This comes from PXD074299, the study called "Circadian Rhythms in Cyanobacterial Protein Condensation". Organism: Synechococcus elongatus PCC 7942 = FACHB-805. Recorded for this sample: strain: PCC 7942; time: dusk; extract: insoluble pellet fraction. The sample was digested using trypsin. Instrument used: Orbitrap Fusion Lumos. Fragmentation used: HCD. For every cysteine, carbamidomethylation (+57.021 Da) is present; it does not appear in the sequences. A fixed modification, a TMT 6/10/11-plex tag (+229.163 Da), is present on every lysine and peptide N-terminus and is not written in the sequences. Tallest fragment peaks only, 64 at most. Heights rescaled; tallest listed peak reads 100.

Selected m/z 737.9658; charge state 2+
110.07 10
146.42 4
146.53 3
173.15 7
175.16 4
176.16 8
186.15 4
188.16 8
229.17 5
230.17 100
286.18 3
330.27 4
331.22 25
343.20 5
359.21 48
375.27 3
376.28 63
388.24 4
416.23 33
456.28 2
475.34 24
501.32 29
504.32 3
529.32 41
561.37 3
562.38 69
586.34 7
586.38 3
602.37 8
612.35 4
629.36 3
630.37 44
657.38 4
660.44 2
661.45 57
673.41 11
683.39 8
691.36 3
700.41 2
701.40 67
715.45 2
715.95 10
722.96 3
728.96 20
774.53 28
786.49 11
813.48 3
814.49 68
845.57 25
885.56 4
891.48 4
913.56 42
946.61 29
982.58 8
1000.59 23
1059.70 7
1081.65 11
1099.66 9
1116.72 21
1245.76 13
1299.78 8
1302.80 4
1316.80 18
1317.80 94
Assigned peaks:
376.28 → y1 +K
475.34 → y2 +V
562.38 → y3 +S
661.45 → y4 +V
774.53 → y5 +I
845.57 → y6 +A
946.61 → y7 +T
1059.70 → y8 +L
1116.72 → y9 +G
359.21 → b1 +E
416.23 → b2 +G
529.32 → b3 +L
630.37 → b4 +T
701.40 → b5 +A
814.49 → b6 +I
913.56 → b7 +V
1000.59 → b8 +S
1099.66 → b9 +V
612.35 → b4-H2O
683.39 → b5-H2O
982.58 → b8-H2O
1081.65 → b9-H2O
331.22 → a1
388.24 → a2
501.32 → a3
602.37 → a4
673.41 → a5
786.49 → a6
885.56 → a7
728.96 → p-H2O^2
286.18 → int(LTA)
343.20 → int(GLTA)
230.17 → whole tag
Peptide candidates:
- EGLTAIVSVK, probability 99%
Formula: C61[13C]8H121N13[15N]2O19
Intensity explained: 79%
Bonds covered: 9 of 9
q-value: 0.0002